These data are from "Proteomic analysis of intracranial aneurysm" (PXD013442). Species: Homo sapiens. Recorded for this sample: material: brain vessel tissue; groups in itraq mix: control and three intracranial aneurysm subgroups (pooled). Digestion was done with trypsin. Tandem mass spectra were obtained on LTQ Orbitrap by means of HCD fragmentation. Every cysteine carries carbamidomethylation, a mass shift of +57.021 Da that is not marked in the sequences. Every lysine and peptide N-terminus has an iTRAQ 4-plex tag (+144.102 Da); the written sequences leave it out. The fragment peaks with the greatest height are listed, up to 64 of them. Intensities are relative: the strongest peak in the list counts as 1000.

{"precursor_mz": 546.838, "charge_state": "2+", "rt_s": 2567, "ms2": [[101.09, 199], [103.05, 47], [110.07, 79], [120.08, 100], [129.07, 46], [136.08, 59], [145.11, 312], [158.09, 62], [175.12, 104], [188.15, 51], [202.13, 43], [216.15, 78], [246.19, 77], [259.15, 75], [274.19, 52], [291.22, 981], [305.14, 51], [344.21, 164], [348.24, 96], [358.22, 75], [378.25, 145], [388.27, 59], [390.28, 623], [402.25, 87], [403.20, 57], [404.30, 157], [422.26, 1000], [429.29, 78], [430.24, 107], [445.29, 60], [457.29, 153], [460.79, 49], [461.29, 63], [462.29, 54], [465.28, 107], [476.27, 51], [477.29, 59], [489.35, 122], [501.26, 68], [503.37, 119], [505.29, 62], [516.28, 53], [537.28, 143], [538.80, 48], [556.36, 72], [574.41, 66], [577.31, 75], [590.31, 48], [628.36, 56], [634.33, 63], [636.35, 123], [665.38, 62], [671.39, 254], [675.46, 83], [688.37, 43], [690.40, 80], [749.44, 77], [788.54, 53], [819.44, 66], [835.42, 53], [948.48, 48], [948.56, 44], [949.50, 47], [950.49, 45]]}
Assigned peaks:
291.22,y1 +K
390.28,y2 +V
503.37,y3 +I
574.41,y4 +A
675.46,y5 +T
788.54,y6 +L
305.14,b1 +C
590.31,b4 +LTA
274.19,y1-NH3
501.26,b3-H2O
145.11,intact tag
Interpretation: CLTAIVK
Est. probability: 99%
Modified residues: only the fixed ones; Elemental formula: C43[13C]6H89N11[15N]2O12S; Matched intensity: 32%; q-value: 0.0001; Protein match: Annexin A1 (ANXA1, P04083); Residues the ladder does not order: none